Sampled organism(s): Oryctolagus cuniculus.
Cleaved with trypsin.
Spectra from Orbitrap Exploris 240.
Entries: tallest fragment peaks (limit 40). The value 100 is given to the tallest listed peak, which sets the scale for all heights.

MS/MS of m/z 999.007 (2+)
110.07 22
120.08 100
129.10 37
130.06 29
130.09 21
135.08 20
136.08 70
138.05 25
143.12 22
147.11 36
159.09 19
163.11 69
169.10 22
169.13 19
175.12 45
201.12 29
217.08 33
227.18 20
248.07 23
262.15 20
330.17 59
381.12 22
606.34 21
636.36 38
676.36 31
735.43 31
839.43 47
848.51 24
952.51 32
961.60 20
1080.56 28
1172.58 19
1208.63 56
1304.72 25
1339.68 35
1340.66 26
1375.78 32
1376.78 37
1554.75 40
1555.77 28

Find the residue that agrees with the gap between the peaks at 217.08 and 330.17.
The gap amounts to 113.09; the matching residue is leucine or isoleucine (L/I) at residue mass 113.08.

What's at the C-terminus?
Arginine, symbol R.

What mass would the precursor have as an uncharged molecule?
1995.999 Da, obtained as 2 × (m/z − 1.00728).

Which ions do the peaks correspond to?
175.12: y1 +R
262.15: y2 +S
676.36: y6
839.43: y7 +Y
952.51: y8 +L
1080.56: y9 +Q
1208.63: y10 +Q
1339.68: y11 +M
1554.75: y13 +SQ
217.08: b2 +TD
330.17: b3 +L
136.08: imm. Y

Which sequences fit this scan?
{"TDLLSQMQQLYATLESR": "very high"}

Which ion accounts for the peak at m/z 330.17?
Peak m/z 330.17 -> b3: the first 3 residues (TDL), charge 1+.

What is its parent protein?
Kazrin N-terminal domain-containing protein (KAZN, A0A5F9DQM5), residues 147 to 163.

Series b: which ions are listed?
b2 and b3.

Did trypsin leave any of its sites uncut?
Zero.